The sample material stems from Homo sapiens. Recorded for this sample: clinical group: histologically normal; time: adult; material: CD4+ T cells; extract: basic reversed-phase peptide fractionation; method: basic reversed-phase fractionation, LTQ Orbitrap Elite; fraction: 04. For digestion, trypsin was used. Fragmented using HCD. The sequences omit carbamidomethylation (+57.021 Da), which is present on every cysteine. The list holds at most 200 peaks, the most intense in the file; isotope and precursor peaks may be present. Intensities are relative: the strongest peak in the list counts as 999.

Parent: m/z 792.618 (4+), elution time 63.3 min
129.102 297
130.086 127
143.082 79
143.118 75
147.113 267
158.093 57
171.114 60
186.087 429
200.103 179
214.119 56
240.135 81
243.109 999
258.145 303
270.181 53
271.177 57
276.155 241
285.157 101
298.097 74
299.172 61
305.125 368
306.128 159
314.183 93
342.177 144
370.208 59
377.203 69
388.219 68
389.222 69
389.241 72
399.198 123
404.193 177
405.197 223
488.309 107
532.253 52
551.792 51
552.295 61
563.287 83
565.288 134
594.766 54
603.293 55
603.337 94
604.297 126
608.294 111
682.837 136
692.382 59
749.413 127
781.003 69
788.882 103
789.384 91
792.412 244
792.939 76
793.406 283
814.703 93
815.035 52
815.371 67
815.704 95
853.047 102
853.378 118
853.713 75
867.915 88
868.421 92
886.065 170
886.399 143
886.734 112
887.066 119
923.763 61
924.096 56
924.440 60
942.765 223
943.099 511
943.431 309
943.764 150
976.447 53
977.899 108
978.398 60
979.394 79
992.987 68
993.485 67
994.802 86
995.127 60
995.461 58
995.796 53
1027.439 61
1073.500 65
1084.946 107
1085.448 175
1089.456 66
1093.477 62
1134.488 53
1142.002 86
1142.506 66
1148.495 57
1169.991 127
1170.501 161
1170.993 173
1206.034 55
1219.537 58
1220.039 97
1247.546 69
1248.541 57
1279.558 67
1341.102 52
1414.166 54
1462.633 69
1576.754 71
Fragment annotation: [(129.102, "y1-H2O"), (130.086, "y1-NH3"), (143.118, "internal GL-CO"), (147.113, "y1"), (158.093, "a2"), (171.114, "internal GL"), (186.087, "b2"), (214.119, "internal GVG"), (243.109, "b3"), (258.145, "y2-H2O"), (270.181, "internal VGL"), (276.155, "y2"), (285.157, "internal AGVG"), (298.097, "internal CH"), (314.183, "a4"), (342.177, "b4"), (389.241, "y3"), (399.198, "b5"), (488.309, "y4"), (551.792, "y9++"), (552.295, "y9++ M+1"), (603.337, "y5"), (682.837, "y11++"), (788.882, "y13++"), (789.384, "y13++ M+1"), (814.703, "y20+++"), (815.035, "y20+++ M+1"), (815.371, "y20+++ M+2"), (815.704, "y20+++ M+3"), (853.047, "y21+++"), (853.378, "y21+++ M+1"), (853.713, "y21+++ M+2"), (867.915, "y15++"), (868.421, "y15++ M+1"), (886.065, "y22+++"), (886.399, "y22+++ M+1"), (886.734, "y22+++ M+2"), (887.066, "y22+++ M+3"), (923.763, "y23+++"), (924.096, "y23+++ M+1"), (942.765, "y24+++"), (943.099, "y24+++ M+1"), (943.431, "y24+++ M+2"), (943.764, "y24+++ M+3"), (992.987, "y17++"), (993.485, "y17++ M+1"), (994.802, "y26+++"), (1576.754, "y13")]
Interpretation: (+43.01)-AAGVGLVDCHCHLSAPDFDRDLDDVLEK
How sure: confident
Calculated monoisotopic mass: 3166.4448 Da | Observed mass: 3166.443 Da | Order taken from the database: A1-A2, C9-C11, H12-L13, S14-A15, P16-D17, F18-D19, R20-D23